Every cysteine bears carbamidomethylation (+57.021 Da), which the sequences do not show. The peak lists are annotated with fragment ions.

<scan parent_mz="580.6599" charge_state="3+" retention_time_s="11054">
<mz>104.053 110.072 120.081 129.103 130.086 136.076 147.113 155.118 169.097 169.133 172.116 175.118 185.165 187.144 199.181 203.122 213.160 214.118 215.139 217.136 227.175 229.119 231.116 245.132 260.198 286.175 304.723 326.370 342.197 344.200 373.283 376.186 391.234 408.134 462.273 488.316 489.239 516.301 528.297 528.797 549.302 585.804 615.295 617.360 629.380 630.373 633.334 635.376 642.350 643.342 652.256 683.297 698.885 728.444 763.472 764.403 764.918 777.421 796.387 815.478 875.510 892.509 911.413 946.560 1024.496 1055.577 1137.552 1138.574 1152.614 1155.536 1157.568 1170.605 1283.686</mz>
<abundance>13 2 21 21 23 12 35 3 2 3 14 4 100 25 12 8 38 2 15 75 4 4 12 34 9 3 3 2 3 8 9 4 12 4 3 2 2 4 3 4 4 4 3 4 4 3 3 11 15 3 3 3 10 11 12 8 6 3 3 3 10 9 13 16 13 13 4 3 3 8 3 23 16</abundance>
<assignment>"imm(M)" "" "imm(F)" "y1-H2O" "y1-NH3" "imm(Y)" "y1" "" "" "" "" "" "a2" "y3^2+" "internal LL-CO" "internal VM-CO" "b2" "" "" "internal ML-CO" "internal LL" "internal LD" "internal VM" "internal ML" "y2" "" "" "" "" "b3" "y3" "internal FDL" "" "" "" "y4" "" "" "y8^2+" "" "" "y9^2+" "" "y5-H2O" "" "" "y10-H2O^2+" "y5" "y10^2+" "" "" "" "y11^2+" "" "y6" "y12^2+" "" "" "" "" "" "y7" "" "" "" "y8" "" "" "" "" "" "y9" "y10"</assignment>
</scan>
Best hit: LVMLLDYEKFDLIK
Confidence: firm
PTMs: none
Elemental formula: C83H134N16O22S
Theoretical neutral mass: 1738.9579 Da
Precursor error: -0.0 ppm
Matched intensity: 74%
Backbone bonds with an ion: 12 of 13
Precursor neutral mass: 1738.958 Da
Stretches of unproven order: L1-V2

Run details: The sample was digested using trypsin. Instrument | Q Exactive.